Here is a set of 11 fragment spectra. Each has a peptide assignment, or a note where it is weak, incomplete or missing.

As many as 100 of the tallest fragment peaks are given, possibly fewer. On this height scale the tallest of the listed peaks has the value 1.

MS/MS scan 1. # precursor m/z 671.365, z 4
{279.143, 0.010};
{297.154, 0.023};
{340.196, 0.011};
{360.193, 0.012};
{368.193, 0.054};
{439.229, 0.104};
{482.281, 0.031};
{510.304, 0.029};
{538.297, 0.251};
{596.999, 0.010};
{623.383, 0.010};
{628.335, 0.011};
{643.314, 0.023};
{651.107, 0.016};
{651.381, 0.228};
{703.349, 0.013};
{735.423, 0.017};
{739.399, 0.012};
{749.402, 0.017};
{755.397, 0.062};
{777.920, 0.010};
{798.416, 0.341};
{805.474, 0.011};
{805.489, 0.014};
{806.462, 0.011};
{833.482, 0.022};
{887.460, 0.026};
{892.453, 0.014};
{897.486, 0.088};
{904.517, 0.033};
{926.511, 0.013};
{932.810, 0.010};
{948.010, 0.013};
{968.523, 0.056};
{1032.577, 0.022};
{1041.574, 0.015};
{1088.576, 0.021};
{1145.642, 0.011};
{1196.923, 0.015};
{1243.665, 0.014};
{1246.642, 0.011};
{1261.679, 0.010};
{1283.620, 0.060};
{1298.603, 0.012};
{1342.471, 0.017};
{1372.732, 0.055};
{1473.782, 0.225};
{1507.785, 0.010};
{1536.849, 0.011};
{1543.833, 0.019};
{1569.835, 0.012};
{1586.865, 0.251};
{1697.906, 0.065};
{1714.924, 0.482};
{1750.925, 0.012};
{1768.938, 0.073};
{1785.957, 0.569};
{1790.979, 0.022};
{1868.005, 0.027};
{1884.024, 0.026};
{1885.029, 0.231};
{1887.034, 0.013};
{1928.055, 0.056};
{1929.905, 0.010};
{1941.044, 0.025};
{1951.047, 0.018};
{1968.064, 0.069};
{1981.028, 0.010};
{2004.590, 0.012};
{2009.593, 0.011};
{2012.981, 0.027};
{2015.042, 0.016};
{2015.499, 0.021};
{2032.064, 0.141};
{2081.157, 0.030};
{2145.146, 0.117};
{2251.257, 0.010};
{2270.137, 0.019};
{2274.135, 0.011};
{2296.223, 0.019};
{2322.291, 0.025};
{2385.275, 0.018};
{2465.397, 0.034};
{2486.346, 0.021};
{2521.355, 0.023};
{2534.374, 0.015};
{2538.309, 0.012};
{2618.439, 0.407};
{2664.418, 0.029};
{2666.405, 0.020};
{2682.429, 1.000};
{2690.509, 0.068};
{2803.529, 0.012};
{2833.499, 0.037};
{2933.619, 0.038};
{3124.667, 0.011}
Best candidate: QS[Dehydrated]VAAVLM[Oxidation]VAQLTQRPVHIC[Carbamidomethyl]HVAR
Est. probability: 85%
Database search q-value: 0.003
From protein: Multifunctional protein CAD (Cad, B2RQC6)
Annotated peaks: b3-H2O (279.143), b3 (297.154), a4 (340.196), internal-VLM[Oxidation] (360.193), b4 (368.193), b5 (439.229), y4 (482.281), a6 (510.304), b6 (538.297), a7 (623.383), b7 (651.381), y6 (755.397), b8 (798.416), b9-CH4SO (833.482), y7 (892.453), b9 (897.486), b10-CH4SO (904.517), b10 (968.523), b11-CH4SO (1032.577), y9 (1088.576), y11 (1372.732), y12 (1473.782), y13-NH3 (1569.835), y13 (1586.865), y14-NH3 (1697.906), y14 (1714.924), y15-NH3 (1768.938), y15 (1785.957), b17 (1790.979), y16-NH3 (1868.005), y16 (1885.029), b18 (1928.055), y17-CH4SO (1968.064), y17-NH3 (2015.042), y17 (2032.064), y18-CH4SO (2081.157), y18 (2145.146), y20-CH4SO (2251.257), y21-CH4SO (2322.291), precursor (2682.429)

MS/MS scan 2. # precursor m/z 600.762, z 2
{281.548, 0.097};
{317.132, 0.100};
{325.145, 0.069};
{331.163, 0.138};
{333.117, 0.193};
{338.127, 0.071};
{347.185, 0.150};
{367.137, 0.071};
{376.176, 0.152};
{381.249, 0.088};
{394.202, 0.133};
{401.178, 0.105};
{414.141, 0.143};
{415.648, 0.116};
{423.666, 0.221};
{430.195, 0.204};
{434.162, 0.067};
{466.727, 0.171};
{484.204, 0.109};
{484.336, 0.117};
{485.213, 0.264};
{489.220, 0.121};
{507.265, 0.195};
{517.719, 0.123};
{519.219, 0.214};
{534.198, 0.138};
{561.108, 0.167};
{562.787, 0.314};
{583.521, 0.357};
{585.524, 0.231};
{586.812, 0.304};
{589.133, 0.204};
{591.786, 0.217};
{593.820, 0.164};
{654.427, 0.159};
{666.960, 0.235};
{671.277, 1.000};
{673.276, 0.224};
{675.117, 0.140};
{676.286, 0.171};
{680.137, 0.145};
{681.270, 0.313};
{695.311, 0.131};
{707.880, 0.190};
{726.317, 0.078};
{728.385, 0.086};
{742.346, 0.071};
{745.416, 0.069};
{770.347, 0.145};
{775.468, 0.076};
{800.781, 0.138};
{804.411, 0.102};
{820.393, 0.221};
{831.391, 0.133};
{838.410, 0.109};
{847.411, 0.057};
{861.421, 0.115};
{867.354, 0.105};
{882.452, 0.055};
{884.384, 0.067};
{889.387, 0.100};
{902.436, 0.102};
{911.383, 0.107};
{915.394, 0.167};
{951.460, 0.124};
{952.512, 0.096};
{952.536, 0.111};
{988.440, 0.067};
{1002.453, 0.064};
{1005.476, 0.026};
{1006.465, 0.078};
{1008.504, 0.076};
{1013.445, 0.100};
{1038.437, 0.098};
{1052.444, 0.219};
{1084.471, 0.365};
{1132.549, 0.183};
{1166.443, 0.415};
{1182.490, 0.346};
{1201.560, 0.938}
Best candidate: MGQNVADYM[Oxidation]R
Est. probability: 70%
Annotated peaks: b3 (317.132), b4-NH3 (414.141), y3 (485.213), y5 (671.277), y6 (770.347), y7-CH4SO (820.393), y7-NH3 (867.354), y7 (884.384), y9-NH3 (1052.444)

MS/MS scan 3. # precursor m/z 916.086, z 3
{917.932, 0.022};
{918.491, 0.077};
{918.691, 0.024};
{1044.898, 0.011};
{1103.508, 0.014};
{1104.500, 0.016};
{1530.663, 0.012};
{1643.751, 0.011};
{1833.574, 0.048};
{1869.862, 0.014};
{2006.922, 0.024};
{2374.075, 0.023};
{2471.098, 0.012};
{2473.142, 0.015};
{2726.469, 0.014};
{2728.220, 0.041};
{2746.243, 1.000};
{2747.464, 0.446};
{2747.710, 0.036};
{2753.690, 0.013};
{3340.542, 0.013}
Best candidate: TGDVFGYHGYTFANLGEHEFVEEK
Est. probability: 90%
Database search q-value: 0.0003
From protein: SUMO-activating enzyme subunit 1 (Sae1, Q9R1T2)
Termini: one end was not made by the enzyme
Annotated peaks: y9 (1103.508), b14 (1530.663), b15 (1643.751), y16 (1869.862), y17 (2006.922), y20 (2374.075), b22 (2471.098), y21 (2473.142), precursor (2746.243)

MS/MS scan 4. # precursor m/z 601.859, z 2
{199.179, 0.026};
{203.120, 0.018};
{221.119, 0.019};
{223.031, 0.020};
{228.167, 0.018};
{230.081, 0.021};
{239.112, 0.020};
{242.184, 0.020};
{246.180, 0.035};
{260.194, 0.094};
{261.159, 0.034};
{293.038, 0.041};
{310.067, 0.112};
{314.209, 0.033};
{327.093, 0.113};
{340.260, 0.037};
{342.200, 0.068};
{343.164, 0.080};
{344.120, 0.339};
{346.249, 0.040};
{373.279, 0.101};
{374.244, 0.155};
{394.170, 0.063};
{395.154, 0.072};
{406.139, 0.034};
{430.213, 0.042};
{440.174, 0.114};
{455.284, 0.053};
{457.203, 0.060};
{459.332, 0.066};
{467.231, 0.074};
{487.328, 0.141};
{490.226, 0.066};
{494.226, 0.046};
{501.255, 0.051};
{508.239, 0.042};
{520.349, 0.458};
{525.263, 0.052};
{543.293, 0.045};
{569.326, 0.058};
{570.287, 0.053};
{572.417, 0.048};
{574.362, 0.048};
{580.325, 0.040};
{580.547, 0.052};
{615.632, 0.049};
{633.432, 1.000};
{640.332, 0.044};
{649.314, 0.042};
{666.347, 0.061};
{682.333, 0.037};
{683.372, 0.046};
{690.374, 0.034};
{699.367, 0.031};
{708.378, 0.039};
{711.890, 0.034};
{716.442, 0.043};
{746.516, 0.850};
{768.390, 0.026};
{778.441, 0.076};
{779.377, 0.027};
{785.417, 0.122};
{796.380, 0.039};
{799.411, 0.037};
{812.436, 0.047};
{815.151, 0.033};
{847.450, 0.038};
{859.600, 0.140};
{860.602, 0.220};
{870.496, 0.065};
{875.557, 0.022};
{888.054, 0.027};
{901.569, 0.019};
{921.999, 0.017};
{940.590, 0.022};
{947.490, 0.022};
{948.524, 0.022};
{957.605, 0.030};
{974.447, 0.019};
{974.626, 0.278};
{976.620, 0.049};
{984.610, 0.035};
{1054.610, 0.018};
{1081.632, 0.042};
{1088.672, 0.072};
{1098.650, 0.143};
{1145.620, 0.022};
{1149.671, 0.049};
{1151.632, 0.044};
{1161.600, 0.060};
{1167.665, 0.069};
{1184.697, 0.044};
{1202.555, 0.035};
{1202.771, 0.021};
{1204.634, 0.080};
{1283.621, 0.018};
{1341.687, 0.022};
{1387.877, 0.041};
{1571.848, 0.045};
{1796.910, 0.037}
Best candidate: NNDLLLFILK
Est. probability: 99%
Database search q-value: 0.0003
From protein: DNA replication licensing factor MCM2 (Mcm2, P97310)
Termini: one end was not made by the enzyme
Annotated peaks: y2-H2O (242.184), y2 (260.194), internal-LF (261.159), b3-NH3 (327.093), internal-LLL (340.260), internal-DLL (342.200), b3 (344.120), y3 (373.279), internal-LLF (374.244), b4-NH3 (440.174), internal-DLLL (455.284), b4 (457.203), internal-LLLF (487.328), y4 (520.349), b5 (570.287), y5 (633.432), b6-NH3 (666.347), b6 (683.372), y6 (746.516), b7-H2O (812.436), y7 (859.600), y8-NH3 (957.605), y8 (974.626), y9 (1088.672)

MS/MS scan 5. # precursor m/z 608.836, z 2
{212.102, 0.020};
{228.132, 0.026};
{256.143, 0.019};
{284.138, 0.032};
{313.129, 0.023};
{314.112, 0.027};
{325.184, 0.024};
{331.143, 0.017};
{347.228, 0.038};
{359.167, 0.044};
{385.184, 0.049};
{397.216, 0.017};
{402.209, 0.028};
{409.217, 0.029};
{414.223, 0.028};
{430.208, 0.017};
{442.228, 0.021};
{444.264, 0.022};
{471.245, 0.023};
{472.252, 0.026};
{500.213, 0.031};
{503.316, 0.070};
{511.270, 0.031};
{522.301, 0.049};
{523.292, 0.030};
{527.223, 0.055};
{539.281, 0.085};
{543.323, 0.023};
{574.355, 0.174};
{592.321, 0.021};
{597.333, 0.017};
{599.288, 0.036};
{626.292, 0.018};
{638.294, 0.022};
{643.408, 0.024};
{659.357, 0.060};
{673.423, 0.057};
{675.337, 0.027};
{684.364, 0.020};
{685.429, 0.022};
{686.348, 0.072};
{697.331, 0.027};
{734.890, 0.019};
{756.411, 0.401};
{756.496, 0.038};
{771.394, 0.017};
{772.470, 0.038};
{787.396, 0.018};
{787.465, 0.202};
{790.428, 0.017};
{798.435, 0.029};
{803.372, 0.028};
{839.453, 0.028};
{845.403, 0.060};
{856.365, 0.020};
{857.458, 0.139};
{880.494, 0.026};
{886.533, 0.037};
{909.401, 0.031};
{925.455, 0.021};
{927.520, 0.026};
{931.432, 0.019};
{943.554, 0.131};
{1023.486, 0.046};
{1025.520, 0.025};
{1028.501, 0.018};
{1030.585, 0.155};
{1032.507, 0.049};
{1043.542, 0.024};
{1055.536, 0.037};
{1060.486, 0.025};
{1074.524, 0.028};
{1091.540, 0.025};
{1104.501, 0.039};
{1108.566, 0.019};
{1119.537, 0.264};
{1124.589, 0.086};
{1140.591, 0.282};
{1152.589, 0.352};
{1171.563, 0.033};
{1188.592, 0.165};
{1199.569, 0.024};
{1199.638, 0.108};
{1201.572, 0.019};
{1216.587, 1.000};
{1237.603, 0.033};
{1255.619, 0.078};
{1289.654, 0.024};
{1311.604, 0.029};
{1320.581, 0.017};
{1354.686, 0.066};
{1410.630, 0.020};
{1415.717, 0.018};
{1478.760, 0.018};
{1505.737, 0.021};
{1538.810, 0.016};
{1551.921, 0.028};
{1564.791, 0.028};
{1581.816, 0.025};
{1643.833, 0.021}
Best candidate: WSGVNVAGVSLK
Est. probability: 99%
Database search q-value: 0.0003
From protein: L-lactate dehydrogenase A chain (Ldha, P06151)
Termini: one end was not made by the enzyme
Annotated peaks: b3-H2O (313.129), b3 (331.143), y3 (347.228), a4 (402.209), b4 (430.208), y5 (503.316), b5-NH3 (527.223), y6 (574.355), b6-NH3 (626.292), y7 (673.423), b7-NH3 (697.331), y8 (787.465), y9 (886.533), y10 (943.554), y11 (1030.585)

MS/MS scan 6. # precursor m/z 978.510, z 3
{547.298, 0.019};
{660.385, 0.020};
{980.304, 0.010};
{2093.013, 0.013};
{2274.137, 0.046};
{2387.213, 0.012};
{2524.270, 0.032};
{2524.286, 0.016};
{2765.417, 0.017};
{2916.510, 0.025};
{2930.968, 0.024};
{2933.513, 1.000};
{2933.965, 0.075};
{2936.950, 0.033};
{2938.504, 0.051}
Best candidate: PAQLHIGFQALHQFC[Carbamidomethyl]ALHNQPPRPR
Est. probability: 60%
Annotated peaks: b5 (547.298), b6 (660.385), y19 (2274.137), y20 (2387.213), y21 (2524.286), y23 (2765.417), precursor (2933.513)

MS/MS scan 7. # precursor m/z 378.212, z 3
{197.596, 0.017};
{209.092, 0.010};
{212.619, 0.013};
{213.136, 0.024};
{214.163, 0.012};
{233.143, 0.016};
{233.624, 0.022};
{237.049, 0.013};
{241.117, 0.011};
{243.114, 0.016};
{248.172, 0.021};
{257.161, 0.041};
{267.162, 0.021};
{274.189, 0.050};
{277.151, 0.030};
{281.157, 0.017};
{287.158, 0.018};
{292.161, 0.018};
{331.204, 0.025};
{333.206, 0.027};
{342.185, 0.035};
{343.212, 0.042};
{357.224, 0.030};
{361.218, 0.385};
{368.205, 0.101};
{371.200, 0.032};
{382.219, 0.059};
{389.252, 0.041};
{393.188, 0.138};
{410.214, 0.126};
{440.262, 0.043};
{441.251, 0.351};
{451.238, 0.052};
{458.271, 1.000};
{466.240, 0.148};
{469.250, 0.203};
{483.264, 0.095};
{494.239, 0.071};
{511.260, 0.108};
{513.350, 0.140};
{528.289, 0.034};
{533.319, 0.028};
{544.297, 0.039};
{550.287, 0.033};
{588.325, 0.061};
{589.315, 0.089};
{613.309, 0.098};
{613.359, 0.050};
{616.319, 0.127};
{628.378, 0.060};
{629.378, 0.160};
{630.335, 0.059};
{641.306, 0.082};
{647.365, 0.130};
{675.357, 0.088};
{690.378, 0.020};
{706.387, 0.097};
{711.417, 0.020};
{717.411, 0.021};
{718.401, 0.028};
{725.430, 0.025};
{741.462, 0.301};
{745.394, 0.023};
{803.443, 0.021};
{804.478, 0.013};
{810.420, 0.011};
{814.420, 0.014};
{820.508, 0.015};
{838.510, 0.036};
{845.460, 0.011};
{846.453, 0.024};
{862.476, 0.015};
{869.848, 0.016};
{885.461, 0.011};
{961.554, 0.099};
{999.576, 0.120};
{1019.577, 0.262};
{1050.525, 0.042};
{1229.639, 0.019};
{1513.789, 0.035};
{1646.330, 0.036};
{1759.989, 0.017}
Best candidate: NGVRTFPSVR
Est. probability: 99%
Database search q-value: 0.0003
Termini: one end was not made by the enzyme
Annotated peaks: y2-NH3 (257.161), y2 (274.189), y3-H2O (343.212), internal-VRT (357.224), y3 (361.218), b4-NH3 (410.214), y4-H2O (440.262), y4 (458.271), b5-NH3 (511.260), b5 (528.289), a6 (647.365), b6 (675.357), y6 (706.387), y7-NH3 (845.460), y8 (961.554)

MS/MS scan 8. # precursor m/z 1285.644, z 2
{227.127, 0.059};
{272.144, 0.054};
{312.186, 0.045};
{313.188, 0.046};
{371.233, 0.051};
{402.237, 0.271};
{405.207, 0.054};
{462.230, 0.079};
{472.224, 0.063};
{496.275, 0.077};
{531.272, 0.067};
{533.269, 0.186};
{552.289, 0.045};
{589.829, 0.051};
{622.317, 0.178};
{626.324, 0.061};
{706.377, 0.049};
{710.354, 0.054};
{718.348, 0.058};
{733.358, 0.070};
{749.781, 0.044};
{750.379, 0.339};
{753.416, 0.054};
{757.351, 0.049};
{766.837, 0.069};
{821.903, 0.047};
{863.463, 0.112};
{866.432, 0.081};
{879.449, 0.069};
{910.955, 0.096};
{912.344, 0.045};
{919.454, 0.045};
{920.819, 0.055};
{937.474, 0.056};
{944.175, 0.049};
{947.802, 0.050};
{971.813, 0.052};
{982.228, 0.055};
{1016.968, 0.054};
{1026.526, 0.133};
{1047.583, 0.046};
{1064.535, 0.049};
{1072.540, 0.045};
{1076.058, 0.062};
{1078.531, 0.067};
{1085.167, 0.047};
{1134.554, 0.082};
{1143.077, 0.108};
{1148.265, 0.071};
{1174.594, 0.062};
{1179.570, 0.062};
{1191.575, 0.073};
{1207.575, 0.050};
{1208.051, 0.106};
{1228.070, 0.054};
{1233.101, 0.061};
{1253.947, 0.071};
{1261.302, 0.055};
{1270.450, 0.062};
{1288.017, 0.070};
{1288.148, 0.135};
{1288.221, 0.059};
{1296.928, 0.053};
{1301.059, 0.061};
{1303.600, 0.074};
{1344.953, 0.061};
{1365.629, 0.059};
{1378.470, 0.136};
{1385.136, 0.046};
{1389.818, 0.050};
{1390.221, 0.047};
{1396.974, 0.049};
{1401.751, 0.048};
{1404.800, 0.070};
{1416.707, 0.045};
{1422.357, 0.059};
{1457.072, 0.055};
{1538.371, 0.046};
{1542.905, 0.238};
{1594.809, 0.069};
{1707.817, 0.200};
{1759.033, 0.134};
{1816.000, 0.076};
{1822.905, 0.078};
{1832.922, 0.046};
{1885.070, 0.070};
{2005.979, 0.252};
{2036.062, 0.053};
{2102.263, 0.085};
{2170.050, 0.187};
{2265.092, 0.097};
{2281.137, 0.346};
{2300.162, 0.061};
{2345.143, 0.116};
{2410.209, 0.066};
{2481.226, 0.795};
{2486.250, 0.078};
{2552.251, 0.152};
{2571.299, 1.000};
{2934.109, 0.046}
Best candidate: VPSM[Oxidation]VSTSLNAEALQYLQGYLQAA
Est. probability: 85%
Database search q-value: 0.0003
From protein: Exportin-2 (Cse1l, Q9ERK4)
Termini: one end was not made by the enzyme
Annotated peaks: internal-ALQ (313.188), y4 (402.237), internal-QYLQ (533.269), y6 (622.317), b7 (718.348), y7-NH3 (733.358), y7 (750.379), y8 (863.463), y9 (1026.526), b13 (1303.600), b14 (1416.707), b16 (1707.817), b19 (2005.979), b21-NH3 (2265.092), b22 (2410.209), b23 (2481.226)

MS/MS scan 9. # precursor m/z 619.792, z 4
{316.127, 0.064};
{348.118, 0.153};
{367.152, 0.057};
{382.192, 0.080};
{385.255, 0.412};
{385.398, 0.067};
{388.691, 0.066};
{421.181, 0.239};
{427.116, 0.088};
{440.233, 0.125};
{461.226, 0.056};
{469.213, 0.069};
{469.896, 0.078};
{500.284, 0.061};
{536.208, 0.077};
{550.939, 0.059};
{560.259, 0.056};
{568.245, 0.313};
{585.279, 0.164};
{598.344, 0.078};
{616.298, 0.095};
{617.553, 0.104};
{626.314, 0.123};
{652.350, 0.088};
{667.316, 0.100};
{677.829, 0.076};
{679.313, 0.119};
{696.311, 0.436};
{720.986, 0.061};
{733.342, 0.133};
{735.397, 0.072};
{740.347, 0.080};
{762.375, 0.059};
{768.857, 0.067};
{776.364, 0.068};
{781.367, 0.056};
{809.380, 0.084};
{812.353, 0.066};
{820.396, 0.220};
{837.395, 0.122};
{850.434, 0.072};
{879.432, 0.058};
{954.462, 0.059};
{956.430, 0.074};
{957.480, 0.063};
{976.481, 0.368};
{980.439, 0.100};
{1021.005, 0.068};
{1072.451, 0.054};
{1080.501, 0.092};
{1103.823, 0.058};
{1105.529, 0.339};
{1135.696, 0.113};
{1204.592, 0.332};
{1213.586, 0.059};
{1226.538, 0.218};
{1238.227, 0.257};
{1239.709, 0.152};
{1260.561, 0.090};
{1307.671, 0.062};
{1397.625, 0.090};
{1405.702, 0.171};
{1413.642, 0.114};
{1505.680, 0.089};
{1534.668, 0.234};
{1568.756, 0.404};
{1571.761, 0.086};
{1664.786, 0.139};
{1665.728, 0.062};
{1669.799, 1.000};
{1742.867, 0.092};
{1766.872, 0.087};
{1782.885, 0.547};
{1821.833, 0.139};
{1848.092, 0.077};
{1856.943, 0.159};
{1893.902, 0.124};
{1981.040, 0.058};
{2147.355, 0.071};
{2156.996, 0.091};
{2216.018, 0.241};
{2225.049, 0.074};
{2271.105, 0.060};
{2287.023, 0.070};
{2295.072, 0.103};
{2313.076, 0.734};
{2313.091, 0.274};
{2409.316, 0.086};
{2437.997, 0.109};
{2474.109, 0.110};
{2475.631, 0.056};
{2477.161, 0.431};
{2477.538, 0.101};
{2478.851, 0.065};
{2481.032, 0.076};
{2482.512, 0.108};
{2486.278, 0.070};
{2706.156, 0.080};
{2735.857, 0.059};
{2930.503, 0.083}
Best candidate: YPGDHELLW[Dioxidation]EVEGVGHWHQR
Est. probability: 90%
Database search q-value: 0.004
From protein: Soluble lamin-associated protein of 75 kDa (Fam169a, Q5XG69)
Annotated peaks: y5++ (382.192), y3 (440.233), internal-PGDHE (536.208), y4 (626.314), y11++ (667.316), y12++ (776.364), b7 (812.353), y6 (820.396), y8 (976.481), y9 (1105.529), y10 (1204.592), y12-NH3 (1534.668), y13 (1664.786), y18 (2216.018), y19-H2O (2295.072), y19 (2313.076)

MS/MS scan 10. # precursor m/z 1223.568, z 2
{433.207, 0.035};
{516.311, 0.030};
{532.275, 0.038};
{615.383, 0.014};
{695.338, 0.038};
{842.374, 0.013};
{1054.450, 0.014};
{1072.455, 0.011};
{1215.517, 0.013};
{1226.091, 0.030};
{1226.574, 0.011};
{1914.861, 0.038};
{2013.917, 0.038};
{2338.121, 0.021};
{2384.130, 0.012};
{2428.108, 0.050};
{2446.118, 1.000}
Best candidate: GFEVVYM[Oxidation]TEPID[Dehydrated]EYC[Carbamidomethyl]VQQLK
Est. probability: 20%
Other candidates: GFEVVYM[Oxidation]TEPIDE[Dehydrated]YC[Carbamidomethyl]VQQLK, probability 10%; GFEVVYM[Oxidation]T[Dehydrated]EPIDEYC[Carbamidomethyl]VQQLK, probability 5%
Annotated peaks (first sequence): b4 (433.207), y4 (516.311), b5 (532.275), y5 (615.383), b6 (695.338), b7 (842.374), b9-H2O (1054.450), b9 (1072.455), y15 (1914.861), y16 (2013.917), precursor (2446.118)

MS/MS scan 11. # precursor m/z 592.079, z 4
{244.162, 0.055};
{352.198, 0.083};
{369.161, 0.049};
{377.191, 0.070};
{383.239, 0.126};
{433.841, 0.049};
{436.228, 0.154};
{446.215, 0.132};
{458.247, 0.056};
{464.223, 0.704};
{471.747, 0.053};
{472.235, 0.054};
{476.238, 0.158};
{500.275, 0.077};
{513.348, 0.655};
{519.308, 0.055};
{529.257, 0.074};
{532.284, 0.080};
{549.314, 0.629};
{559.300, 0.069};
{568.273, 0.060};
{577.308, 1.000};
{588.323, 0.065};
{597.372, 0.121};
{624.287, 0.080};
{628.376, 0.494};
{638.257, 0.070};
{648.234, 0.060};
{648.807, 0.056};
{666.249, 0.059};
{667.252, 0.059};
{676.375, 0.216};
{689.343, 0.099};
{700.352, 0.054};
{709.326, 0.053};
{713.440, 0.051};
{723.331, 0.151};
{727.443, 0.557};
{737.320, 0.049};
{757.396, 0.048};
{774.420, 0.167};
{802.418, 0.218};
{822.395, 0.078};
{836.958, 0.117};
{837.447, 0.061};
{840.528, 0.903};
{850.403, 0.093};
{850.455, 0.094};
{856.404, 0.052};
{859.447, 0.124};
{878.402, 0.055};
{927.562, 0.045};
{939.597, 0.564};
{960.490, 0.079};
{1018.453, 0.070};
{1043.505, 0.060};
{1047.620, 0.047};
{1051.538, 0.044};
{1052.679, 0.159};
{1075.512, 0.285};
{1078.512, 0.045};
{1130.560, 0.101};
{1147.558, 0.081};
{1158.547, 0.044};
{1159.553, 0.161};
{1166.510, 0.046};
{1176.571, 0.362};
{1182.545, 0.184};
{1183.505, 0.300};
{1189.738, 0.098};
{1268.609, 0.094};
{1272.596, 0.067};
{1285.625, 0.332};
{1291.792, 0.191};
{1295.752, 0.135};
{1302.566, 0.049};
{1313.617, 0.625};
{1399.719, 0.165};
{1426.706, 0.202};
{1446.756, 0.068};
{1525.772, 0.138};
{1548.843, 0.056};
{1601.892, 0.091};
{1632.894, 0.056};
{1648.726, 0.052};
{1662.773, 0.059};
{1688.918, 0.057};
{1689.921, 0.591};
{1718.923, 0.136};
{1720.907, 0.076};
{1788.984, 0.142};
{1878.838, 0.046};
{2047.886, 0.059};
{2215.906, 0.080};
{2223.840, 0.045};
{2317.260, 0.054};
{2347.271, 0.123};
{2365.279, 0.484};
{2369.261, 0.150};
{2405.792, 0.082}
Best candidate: RGYSLVS[Dehydrated]GGTDTHLVLVDLRPK
Est. probability: 75%
Other candidates: RGYSLVSGGT[Dehydrated]DTHLVLVDLRPK, probability 5%
From protein: Serine hydroxymethyltransferase, mitochondrial (Shmt2, Q9CZN7)
Annotated peaks (first sequence): y2 (244.162), internal-THL (352.198), b3 (377.191), y3-NH3 (383.239), a4 (436.228), b4-H2O (446.215), b4 (464.223), b10-H2O++ (471.747), b10-NH3++ (472.235), b14+++ (476.238), y4 (513.348), b11-H2O++ (529.257), a5 (549.314), b5-H2O (559.300), b5 (577.308), y5 (628.376), b6 (676.375), y6 (727.443), a8 (774.420), b8 (802.418), y16-NH3++ (836.958), y7 (840.528), b9 (859.447), y8 (939.597), b10 (960.490), y9 (1052.679), b11 (1075.512), b12-H2O (1158.547), b12 (1176.571), y10 (1189.738), a13 (1285.625), b13 (1313.617), b14 (1426.706), b15 (1525.772), y16 (1689.921), b17-NH3 (1720.907), y17 (1788.984), precursor (2365.279)

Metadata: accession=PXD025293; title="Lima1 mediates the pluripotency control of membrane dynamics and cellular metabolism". Organism(s): Mus musculus. The enzyme used for digestion was trypsin. Instrument used: timsTOF Pro. Where isotope peaks gave a fragment's charge, it was converted to its singly charged m/z.